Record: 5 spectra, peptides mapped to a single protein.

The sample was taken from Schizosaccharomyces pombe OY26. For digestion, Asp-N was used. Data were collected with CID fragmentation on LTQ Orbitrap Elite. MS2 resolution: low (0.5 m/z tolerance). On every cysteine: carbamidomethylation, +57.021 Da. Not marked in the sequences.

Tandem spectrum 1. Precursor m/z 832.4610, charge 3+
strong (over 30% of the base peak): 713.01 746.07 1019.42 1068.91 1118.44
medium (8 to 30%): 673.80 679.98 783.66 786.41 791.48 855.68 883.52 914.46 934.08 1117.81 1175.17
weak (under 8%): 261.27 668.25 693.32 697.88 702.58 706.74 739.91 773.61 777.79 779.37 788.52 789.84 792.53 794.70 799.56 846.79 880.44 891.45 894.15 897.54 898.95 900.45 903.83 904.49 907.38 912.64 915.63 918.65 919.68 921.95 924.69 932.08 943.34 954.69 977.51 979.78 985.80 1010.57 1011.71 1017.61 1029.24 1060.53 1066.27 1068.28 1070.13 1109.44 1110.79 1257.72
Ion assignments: 261.27 [y2 +LE], 786.41 [y7], 914.46 [y8 +Q], 1110.79 [y10 +PV], 702.58 [b6], 918.65 [b8 +DT], 1257.72 [b11 +PEI], 791.48 [b14^2 +KPV], 855.68 [b15^2 +Q], 954.69 [b17^2 +PT], 1019.42 [b18^2 +E], 679.98 [b18^3], 1068.91 [b19^2 +V], 713.01 [b19^3], 1118.44 [b20^2 +V], 746.07 [b20^3], 783.66 [b21^3 +L], 900.45 [b8-H2O], 915.63 [y8+i]
Sequences that fit:
#1 DLKVFVDTPEIKPVQPTEVVLE - firm, 99%

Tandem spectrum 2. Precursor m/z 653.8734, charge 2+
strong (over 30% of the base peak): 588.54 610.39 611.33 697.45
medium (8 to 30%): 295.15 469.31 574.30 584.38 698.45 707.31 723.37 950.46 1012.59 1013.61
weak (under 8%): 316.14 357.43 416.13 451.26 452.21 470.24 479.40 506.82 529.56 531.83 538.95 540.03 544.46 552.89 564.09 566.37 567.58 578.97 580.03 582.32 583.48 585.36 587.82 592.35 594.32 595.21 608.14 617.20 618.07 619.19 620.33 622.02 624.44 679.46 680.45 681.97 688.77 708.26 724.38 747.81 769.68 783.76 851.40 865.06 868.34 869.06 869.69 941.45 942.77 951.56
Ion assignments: 295.15 [y2 +YL], 610.39 [y5 +PFA], 723.37 [y6 +I], 851.40 [y7 +Q], 950.46 [y8 +V], 584.38 [b5], 697.45 [b6 +I], 1012.59 [b9 +PFA], 588.54 [b10^2 +Y], 592.35 [y5-H2O], 566.37 [b5-H2O], 679.46 [b6-H2O], 680.45 [b6-NH3], 585.36 [b5+i], 611.33 [y5+i], 698.45 [b6+i], 724.38 [y6+i], 951.56 [y8+i], 1013.61 [b9+i]
Sequences that fit:
#1 DLKVQIPFAYL - firm, 99%

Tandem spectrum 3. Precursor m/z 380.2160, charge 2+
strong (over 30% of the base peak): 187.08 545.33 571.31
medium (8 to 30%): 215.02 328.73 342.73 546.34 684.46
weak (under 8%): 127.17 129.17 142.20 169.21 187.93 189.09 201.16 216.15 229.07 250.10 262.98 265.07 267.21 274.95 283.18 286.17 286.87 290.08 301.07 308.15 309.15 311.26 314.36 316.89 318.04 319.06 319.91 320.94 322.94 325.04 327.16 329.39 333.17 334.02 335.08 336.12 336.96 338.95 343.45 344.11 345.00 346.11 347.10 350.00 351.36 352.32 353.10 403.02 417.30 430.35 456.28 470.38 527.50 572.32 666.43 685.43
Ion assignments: 189.09 [y2 +IG], 417.30 [y4 +ID], 545.33 [y5 +K], 215.02 [b2 +DV], 456.28 [b4 +KI], 571.31 [b5 +D], 684.46 [b6 +I], 342.73 [b6^2], 325.04 [b3-H2O], 666.43 [b6-H2O], 187.08 [a2], 546.34 [y5+i], 572.32 [b5+i], 685.43 [b6+i]
Sequences that fit:
#1 DVKIDIG - firm, 99%

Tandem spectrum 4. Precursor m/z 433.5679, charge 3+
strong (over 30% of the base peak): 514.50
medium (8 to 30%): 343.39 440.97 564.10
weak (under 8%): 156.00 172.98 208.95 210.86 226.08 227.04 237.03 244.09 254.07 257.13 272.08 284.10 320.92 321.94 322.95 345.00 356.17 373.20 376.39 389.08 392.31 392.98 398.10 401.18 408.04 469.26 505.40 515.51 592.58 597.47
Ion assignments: 356.17 [y3 +VTH], 469.26 [y4 +L], 597.47 [y5 +K], 440.97 [y7^2 +PW], 514.50 [y8^2 +F], 564.10 [y9^2 +V], 172.98 [b2 +DG], 272.08 [b3 +V], 254.07 [b3-H2O], 401.18 [b4-H2O], 244.09 [a3]
Sequences that fit:
#1 DGVFPWKLVTH - firm, 99%

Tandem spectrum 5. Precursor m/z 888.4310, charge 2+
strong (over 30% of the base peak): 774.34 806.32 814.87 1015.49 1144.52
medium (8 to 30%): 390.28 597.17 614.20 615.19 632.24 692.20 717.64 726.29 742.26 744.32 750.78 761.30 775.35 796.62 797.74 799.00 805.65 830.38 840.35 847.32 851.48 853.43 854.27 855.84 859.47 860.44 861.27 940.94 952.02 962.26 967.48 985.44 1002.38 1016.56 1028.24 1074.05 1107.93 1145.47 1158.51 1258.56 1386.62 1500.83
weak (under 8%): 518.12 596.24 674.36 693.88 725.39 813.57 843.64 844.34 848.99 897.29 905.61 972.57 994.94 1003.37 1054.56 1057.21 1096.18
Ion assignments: 518.12 [y4], 632.24 [y5 +N], 761.30 [y6 +E], 1002.38 [y8 +LQ], 1158.51 [y9 +R], 774.34 [b6], 1015.49 [b8 +LQ], 1144.52 [b9 +E], 1258.56 [b10 +N], 1386.62 [b11 +Q], 693.88 [b11^2], 1500.83 [b12 +N], 750.78 [b12^2], 814.87 [b13^2 +Q], 614.20 [y5-H2O], 615.19 [y5-NH3], 859.47 [a7], 775.35 [b6+i], 1003.37 [y8+i], 1016.56 [b8+i], 1145.47 [b9+i]
Sequences that fit:
#1 DLIFERLQENQNQE - firm, 99%

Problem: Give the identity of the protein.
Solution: Vigilin 1 (vgl1, O59810).

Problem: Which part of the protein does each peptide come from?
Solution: DLKVQIPFAYL (370-380), DVKIDIG (925-931), DLKVFVDTPEIKPVQPTEVVLE (1148-1169), DGVFPWKLVTH (1173-1183), DLIFERLQENQNQE (1278-1291).

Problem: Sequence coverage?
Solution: 65 of the 1291 residues, or 5%.